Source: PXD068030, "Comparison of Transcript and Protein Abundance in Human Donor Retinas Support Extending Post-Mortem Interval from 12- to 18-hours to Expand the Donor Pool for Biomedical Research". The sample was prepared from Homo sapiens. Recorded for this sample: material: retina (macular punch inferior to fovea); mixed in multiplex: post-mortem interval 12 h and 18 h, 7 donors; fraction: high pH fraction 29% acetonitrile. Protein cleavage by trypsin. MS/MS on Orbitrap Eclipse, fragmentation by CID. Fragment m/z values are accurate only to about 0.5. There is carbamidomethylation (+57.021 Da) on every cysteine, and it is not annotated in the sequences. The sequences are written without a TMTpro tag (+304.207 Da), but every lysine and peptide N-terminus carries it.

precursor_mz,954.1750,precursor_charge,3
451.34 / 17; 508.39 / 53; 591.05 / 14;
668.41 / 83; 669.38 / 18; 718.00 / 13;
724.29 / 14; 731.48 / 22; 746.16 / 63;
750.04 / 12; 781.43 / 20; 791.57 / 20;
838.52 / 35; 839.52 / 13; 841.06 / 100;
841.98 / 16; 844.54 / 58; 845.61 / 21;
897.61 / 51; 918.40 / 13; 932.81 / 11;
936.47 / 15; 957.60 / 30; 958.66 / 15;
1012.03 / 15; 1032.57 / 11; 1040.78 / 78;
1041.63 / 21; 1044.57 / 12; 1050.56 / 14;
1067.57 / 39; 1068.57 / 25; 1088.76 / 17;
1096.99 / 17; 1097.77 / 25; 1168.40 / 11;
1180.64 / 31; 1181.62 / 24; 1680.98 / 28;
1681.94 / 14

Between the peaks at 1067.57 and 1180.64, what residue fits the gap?
Here the gap is 113.07, a match for leucine or isoleucine (L/I) with its residue mass of 113.08.

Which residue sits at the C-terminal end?
Lysine (K)

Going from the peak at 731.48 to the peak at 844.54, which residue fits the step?
A difference of 113.06 is observed; it matches leucine or isoleucine (L/I), residue mass 113.08.

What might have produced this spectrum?
ALELLISDDCFVLDNGLCGK (confidence 0.99)

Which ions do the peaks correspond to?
{"451.34": "y1", "508.39": "y2", "591.05": "y8++", "668.41": "y3", "669.38": "y3 isotope", "718.00": "b10++", "731.48": "b4", "781.43": "y4", "791.57": "b11++", "838.52": "y5", "839.52": "y5 isotope", "841.06": "b12++", "844.54": "b5", "845.61": "b5 isotope", "897.61": "b13++", "957.60": "b6", "958.66": "b6 isotope", "1012.03": "b15++", "1040.78": "b16++", "1044.57": "b7", "1050.56": "y7-NH3", "1067.57": "y7", "1068.57": "y7 isotope", "1096.99": "b17++", "1168.40": "b18-H2O++", "1180.64": "y8", "1181.62": "y8 isotope", "1680.98": "b12", "1681.94": "b12 isotope"}

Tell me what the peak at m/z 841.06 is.
m/z 841.06 is assigned as b12++, that is, the first 12 residues (ALELLISDDCFV), charge 2+.

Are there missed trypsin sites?
None present.

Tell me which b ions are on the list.
b4, b5, b6, b7, b10, b11, b12, b13, b15, b16 and b17.